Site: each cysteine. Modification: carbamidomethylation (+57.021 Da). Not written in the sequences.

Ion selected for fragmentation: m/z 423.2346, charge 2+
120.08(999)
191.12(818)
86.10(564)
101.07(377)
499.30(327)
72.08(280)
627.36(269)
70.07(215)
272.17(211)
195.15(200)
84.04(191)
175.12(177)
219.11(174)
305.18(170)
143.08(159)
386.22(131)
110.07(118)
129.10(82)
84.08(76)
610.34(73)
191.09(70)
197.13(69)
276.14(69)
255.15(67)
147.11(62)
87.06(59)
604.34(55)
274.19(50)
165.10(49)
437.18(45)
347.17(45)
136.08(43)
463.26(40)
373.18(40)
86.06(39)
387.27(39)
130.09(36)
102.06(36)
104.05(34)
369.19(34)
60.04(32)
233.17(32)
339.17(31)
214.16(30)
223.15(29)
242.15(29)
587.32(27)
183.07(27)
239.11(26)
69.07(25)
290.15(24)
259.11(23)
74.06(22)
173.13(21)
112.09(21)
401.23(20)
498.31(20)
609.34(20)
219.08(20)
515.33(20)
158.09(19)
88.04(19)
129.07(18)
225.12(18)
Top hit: AFQLNPR, probability 98%
PTMs: none
Elemental formula: C38H60N12O10
Monoisotopic mass: 844.4555 Da
Bonds covered: 5 of 6
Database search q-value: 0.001
Order not shown by the fragments: A1-F2
Annotation: {"70.07": "P immonium", "84.04": "Q-NH3 immonium", "86.10": "L/I immonium", "87.06": "N immonium", "101.07": "Q immonium", "112.09": "R-NH3 immonium", "120.08": "F immonium", "158.09": "y1-NH3", "175.12": "y1", "191.12": "a2", "214.16": "internal QL-CO", "219.11": "b2", "242.15": "internal QL", "255.15": "y2-NH3", "272.17": "y2", "276.14": "internal FQ", "347.17": "b3", "369.19": "y3-NH3", "386.22": "y3", "499.30": "y4", "610.34": "y5-NH3", "627.36": "y5"}

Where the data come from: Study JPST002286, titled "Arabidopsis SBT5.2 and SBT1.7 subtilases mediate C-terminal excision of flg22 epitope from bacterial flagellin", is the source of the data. Sample details: organism: Arabidopsis thaliana; strain: Columbia; material: submerged culture medium; genotype: wild type; medium: B5 liquid medium with 1% sucrose; extract: Lys-C/trypsin digest. Protease for the digest: trypsin. These are HCD spectra acquired on Q Exactive.